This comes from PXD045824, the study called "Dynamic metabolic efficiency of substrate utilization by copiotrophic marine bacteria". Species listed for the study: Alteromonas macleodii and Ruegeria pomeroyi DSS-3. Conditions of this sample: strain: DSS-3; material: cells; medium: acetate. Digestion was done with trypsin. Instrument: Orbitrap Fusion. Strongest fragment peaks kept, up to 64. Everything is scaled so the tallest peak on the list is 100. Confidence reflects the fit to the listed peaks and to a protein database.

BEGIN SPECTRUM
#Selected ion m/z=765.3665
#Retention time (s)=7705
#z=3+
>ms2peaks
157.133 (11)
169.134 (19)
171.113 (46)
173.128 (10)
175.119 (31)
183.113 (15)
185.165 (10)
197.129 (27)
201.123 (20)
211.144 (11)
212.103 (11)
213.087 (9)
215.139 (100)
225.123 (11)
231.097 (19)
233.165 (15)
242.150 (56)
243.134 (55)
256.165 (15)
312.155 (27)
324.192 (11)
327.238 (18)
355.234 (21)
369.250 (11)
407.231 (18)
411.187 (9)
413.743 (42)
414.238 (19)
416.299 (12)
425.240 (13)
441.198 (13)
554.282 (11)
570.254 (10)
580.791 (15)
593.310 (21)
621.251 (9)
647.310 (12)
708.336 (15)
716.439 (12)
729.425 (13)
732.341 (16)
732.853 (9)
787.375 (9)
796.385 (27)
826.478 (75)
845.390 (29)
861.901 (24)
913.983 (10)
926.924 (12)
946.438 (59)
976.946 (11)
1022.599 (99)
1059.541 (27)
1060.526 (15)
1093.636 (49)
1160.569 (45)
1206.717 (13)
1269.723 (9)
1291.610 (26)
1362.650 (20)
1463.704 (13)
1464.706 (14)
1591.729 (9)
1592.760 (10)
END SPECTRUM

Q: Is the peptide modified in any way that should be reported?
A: No modification to report.

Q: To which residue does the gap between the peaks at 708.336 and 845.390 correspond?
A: gap=137.054; residue=histidine (H); residue mass=137.059

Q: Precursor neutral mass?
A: 2293.078 Da, where the mass equals 3 times (m/z − 1.00728).

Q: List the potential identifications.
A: EIVTEMGATAMTITHDMTSVR, probability 0.99

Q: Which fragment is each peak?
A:
| m/z | ion |
|---|---|
| 173.128 | int. VT-CO |
| 175.119 | y1 |
| 183.113 | int. VT-H2O |
| 201.123 | int. VT |
| 213.087 | int. TE-H2O |
| 215.139 | a2 |
| 225.123 | b2-H2O |
| 231.097 | int. TE |
| 243.134 | b2 |
| 324.192 | b3-H2O |
| 425.240 | b4-H2O |
| 554.282 | b5-H2O |
| 580.791 | y10^2 |
| 593.310 | y5 |
| 708.336 | y6 |
| 732.341 | y13^2 |
| 787.375 | y15-H2O^2 |
| 796.385 | y15^2 |
| 845.390 | y7 |
| 861.901 | y16^2 |
| 946.438 | y8 |
| 976.946 | y18^2 |
| 1059.541 | y9 |
| 1160.569 | y10 |
| 1291.610 | y11 |
| 1362.650 | y12 |
| 1463.704 | y13 |
| 1464.706 | y13+i |
| 1591.729 | y15 |
Probably co-isolated: VAALLSGDVDFIAPVPPTDLKR, 3+, precursor 765.43. Ions: b2 171.113, b3 242.150, b4 355.234, y3 416.299, y6 729.425, y7 826.478, y9 1022.599, y10 1093.636, y11 1206.717